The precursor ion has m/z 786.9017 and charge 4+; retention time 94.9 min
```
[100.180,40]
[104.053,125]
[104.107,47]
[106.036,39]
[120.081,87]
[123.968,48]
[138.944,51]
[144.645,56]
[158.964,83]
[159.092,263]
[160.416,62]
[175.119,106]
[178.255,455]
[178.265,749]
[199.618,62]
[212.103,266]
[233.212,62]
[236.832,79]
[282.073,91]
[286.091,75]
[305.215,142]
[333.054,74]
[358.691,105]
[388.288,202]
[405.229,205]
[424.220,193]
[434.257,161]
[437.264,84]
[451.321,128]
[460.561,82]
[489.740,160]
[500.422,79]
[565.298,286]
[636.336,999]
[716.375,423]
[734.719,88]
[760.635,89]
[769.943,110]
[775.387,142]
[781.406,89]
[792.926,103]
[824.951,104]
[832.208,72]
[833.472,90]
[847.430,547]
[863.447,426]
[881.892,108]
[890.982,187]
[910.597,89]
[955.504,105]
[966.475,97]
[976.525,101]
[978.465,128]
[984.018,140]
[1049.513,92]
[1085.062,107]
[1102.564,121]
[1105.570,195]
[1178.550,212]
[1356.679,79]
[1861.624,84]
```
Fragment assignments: 175.119 [y1], 405.229 [y3], 716.375 [y6], 358.691 [y6 2+], 863.447 [y7], 976.525 [y8], 1105.570 [y9], 833.472 [y11 2+], 890.982 [y12 2+], 984.018 [y13 2+], 434.257 [b1], 565.298 [b2], 636.336 [b3], 847.430 [b5], 978.465 [b6], 1049.513 [b7], 1178.550 [b8], 824.951 [y11-NH3 2+], 212.103 [internal PN], 104.053 [imm M], 120.081 [imm F], 159.092 [imm W], 305.215 [whole tag]
Peptide candidates:
  (tmtpro)-EMAPNMAEWDQK(tmtpro)ELFPVDVMR - almost certain
Modified residues: a TMTpro tag on the N-terminus and a TMTpro tag on K12; Elemental formula: C127[13C]14H220N30[15N]4O40S3; Precursor error: +1.2 ppm; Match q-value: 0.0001; Species: Mus musculus; Observed mass: 3143.578 Da; Order not shown by the fragments: P4-N5, Q11-K12, P16-D18, V19-M20

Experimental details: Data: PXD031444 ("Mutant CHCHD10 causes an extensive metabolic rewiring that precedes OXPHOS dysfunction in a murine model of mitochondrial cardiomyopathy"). Sample source (organism): Mus musculus. The sample: material: heart. The sample was digested using trypsin. Note that the data were acquired on Orbitrap Fusion Lumos with HCD fragmentation.